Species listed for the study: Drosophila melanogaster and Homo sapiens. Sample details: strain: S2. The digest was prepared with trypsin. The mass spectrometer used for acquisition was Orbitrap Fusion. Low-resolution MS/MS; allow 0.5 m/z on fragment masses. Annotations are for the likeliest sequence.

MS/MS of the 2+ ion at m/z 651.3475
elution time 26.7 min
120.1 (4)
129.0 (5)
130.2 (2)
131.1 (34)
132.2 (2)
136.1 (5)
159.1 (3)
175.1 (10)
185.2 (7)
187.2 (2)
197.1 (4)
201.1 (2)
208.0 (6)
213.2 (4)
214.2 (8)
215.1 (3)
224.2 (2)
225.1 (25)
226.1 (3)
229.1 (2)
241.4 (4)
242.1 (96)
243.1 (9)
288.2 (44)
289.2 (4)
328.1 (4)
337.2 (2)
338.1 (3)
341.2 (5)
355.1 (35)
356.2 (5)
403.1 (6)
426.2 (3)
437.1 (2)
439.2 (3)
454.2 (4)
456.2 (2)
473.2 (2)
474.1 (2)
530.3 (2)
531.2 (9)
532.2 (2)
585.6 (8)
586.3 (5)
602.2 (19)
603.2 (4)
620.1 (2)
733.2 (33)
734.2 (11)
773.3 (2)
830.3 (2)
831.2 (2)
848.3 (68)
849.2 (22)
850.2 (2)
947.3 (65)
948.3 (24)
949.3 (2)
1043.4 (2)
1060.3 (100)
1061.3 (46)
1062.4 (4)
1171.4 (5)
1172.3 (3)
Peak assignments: 175.1 = y1; 288.2 = y2; 403.1 = y3; 531.2 = y4; 602.2 = y5; 733.2 = y6; 848.3 = y7; 947.3 = y8; 1060.3 = y9; 242.1 = b2; 355.1 = b3; 454.2 = b4; 830.3 = y7-H2O; 831.2 = y7-NH3; 1171.4 = y10-NH3; 224.2 = b2-H2O; 225.1 = b2-NH3; 337.2 = b3-H2O; 338.1 = b3-NH3; 437.1 = b4-NH3; 214.2 = a2; 426.2 = a4; 356.2 = b3 iso1; 532.2 = y4 iso1; 603.2 = y5 iso1; 734.2 = y6 iso1; 849.2 = y7 iso1; 948.3 = y8 iso1; 1061.3 = y9 iso1; 1172.3 = y10-NH3 iso1
Candidates, best first:
- LQLVDMAQDLR [0.99]
Molecular formula: C55H96N16O18S; Calculated mass: 1300.6809 Da; Precursor error: -0.4 ppm; Share of listed intensity explained: 81%; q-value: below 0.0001; Residues whose order the peaks leave open: L1-Q2